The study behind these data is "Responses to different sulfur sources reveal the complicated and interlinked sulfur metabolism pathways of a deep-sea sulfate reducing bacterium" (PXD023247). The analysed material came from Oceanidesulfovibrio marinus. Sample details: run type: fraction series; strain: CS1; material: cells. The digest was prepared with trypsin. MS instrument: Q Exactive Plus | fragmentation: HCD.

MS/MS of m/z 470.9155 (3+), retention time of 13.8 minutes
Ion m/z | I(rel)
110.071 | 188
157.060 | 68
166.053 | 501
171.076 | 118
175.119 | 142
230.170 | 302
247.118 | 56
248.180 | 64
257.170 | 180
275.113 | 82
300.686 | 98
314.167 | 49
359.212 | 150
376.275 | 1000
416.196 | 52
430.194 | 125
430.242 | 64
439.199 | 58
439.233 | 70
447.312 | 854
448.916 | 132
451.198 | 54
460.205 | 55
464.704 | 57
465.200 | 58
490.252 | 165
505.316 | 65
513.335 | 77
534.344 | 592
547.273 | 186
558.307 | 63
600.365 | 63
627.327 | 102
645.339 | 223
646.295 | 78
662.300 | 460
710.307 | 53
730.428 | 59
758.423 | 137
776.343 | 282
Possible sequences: {"[TMT6plex]-EMGDNTSAK[TMT6plex]": "near certain"}
PTMs: a TMT 6/10/11-plex tag on the N-terminus and a TMT 6/10/11-plex tag on K9; Formula: C52[13C]8H101N13[15N]2O21S; Theoretical neutral mass: 1409.7226 Da; Precursor mass error: +1.4 ppm; Matched intensity: 56%; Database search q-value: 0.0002; Source protein: Bacterioferritin (DQK91_16975, A0A6P1ZEG7); Organism: Oceanidesulfovibrio marinus; Order not shown by the fragments: none
Annotated peaks: 230.170 tag ion, 359.212 b1, 376.275 y1, 447.312 y2, 490.252 b2, 534.344 y3, 547.273 b3, 662.300 b4, 776.343 b5